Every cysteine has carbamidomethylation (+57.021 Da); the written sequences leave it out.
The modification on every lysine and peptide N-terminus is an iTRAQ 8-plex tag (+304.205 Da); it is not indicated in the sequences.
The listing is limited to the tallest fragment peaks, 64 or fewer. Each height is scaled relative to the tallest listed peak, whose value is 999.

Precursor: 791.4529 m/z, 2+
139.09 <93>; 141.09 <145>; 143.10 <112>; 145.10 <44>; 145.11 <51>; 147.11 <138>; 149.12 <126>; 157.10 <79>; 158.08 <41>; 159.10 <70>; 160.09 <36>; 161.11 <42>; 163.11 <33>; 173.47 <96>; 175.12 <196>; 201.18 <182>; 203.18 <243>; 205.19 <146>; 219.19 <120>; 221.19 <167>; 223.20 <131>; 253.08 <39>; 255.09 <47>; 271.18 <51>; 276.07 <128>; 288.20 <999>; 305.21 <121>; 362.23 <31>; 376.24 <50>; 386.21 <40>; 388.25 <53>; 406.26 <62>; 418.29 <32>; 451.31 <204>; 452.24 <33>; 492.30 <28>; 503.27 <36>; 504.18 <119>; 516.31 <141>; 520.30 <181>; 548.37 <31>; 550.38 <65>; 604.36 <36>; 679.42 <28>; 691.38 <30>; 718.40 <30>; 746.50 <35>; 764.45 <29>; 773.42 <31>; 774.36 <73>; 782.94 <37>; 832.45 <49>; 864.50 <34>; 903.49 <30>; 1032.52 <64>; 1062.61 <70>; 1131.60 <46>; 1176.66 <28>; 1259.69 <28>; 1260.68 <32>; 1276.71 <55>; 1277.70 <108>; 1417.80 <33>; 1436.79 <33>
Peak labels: 451.31 y1 +K, 550.38 y2 +V, 679.42 y3 +E, 864.50 y5 +NA, 1062.61 y7 +PT, 1176.66 y8 +N, 406.26 b1 +T, 520.30 b2 +N, 718.40 b4 +PT, 832.45 b5 +N, 903.49 b6 +A, 1032.52 b7 +E, 1131.60 b8 +V, 503.27 b2-NH3, 492.30 a2, 782.94 parent-NH3 2+
Best candidate: TNPTNAEVK (near certain, 99%)
Modified residues: only the fixed ones
Elemental formula: C54[13C]14H116N18[15N]2O22
Error: -4.5 ppm
Intensity explained: 17%
Bonds covered: 7 of 8
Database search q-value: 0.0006
Observed mass: 1580.891 Da
Stretches of unproven order: P3-T4

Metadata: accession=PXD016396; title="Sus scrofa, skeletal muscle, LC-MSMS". The sample originates from Sus scrofa domesticus. Sample details: run type: fraction series; strain: Duroc x Landrace x Large White crossbred; material: longissimus dorsi skeletal muscle; multiplexed diets: control (1.31% lysine), lysine deficiency (0.83% lysine), lysine rescue, pooled reference; fraction: 8. Digestion: trypsin. Instrument: Orbitrap Fusion (fragmentation by HCD).